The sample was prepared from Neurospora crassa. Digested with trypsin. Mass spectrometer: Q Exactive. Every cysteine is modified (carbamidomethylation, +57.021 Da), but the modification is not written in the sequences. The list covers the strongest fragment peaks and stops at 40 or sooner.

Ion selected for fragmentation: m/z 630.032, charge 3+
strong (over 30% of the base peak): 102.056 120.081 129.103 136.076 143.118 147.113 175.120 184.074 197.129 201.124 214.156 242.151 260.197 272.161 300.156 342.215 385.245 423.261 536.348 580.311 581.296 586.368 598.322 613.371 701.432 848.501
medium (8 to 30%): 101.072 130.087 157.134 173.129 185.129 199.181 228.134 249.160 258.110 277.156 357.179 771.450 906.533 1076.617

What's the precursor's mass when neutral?
(m/z − 1.00728) × 3 = 1887.074 Da.

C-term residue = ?
That is lysine (K).

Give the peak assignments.
101.07: a1
102.06: immonium E
129.10: y1-H2O
130.09: y1-NH3
136.08: immonium Y
147.11: y1
214.16: a2
242.15: b2
260.20: y2
272.16: int(ITG)
300.16: int(GLE)
357.18: int(LNE)
385.25: int(ITGL)
423.26: y3
536.35: y4
580.31: b5-H2O
581.30: b5-NH3
598.32: b5
906.53: y7

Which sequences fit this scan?
QILNEITGLEQIIYLK
Confidence: 99%

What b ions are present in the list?
b2 and b5.

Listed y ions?
y1, y2, y3, y4 and y7.

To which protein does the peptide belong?
Exportin-T (los1, Q7RWV9), residues 962 to 977; the same sequence is also encoded elsewhere (other genes: 1).

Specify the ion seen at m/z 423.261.
The ion at m/z 423.261 is y3, corresponding to the last 3 residues (YLK), charge 1+.